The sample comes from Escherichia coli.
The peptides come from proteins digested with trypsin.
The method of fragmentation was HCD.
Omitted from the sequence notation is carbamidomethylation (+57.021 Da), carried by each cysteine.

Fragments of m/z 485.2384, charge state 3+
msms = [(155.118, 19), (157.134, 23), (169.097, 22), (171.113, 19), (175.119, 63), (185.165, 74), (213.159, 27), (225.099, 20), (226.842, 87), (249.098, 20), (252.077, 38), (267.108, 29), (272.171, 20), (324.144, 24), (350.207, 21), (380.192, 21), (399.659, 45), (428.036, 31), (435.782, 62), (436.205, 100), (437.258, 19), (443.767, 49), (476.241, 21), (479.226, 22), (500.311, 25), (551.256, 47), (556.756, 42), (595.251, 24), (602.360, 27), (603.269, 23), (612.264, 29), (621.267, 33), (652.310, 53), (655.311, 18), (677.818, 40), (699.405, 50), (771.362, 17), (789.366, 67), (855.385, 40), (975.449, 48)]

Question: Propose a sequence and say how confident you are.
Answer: VLEHWHTGSMTR - near certain, 99%

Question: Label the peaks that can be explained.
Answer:
m/z 175.119: y1
m/z 185.165: a2
m/z 213.159: b2
m/z 380.192: internal LEH
m/z 551.256: y5
m/z 556.756: y9++
m/z 652.310: y6
m/z 677.818: y11++
m/z 771.362: y7-H2O
m/z 789.366: y7
m/z 975.449: y8